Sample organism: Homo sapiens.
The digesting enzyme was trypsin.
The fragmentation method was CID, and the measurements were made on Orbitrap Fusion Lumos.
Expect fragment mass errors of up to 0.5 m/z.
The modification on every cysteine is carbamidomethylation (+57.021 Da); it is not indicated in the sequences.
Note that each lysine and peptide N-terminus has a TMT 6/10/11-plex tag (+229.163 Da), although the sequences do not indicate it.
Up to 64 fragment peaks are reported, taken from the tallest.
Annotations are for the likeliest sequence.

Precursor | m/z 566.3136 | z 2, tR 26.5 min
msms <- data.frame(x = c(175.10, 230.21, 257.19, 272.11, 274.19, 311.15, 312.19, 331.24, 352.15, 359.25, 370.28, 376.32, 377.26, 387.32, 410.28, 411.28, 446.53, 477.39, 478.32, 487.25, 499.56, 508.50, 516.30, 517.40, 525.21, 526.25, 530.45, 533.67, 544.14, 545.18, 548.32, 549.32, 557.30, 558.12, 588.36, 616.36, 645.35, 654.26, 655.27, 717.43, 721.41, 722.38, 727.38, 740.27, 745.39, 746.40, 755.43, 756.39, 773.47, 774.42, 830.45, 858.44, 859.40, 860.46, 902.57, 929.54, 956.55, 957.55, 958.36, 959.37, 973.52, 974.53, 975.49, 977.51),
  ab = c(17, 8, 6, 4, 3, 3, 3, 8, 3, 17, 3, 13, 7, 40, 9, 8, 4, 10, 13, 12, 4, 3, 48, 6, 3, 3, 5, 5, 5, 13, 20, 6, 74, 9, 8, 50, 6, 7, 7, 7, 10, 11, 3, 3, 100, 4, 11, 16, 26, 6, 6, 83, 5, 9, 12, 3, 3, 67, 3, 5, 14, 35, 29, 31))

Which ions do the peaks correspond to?
745.39: b4
858.44: b5
557.30: p-H2O++
957.55: b6
616.36: b3
516.30: y4
387.32: y3
773.47: y6
359.25: b1
175.10: y1
756.39: y6-NH3
487.25: b2
755.43: y6-H2O
331.24: a1
588.36: a3
717.43: a4
257.19: y2-NH3
645.35: y5
830.45: a5
774.42: y6 M+1
517.40: y4 M+1
859.40: b5 M+1
746.40: b4 M+1
958.36: b6 M+1
929.54: a6
370.28: y3-NH3
727.38: b4-H2O
274.19: y2

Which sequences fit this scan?
1. EQEEIVR (prob. 99%)